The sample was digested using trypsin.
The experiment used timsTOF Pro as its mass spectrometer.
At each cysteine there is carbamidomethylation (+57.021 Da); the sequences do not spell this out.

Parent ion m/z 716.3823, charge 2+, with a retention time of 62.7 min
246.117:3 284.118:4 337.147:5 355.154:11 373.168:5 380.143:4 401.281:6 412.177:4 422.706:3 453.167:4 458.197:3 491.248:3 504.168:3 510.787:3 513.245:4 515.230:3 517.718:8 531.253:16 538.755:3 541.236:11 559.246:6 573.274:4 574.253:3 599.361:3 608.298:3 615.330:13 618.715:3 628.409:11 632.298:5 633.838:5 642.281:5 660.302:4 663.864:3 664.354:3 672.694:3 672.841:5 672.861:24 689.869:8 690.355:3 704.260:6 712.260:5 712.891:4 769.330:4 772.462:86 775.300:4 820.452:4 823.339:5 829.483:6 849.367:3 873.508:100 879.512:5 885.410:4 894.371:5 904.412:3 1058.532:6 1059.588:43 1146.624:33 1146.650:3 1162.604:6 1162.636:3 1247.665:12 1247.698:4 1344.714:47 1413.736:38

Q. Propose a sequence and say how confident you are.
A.
* SPTSWTGSVQILR | 99%

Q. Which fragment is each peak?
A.
355.154 → b4-H2O
373.168 → b4
401.281 → y3
531.253 → a5
541.236 → b5-H2O
559.246 → b5
615.330 → y11-H2O++
628.409 → y5
642.281 → b6-H2O
664.354 → y12-NH3++
672.861 → y12++
772.462 → y7
873.508 → y8
885.410 → b9-H2O
1059.588 → y9
1146.624 → y10
1247.665 → y11
1344.714 → y12

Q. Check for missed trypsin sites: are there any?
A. None.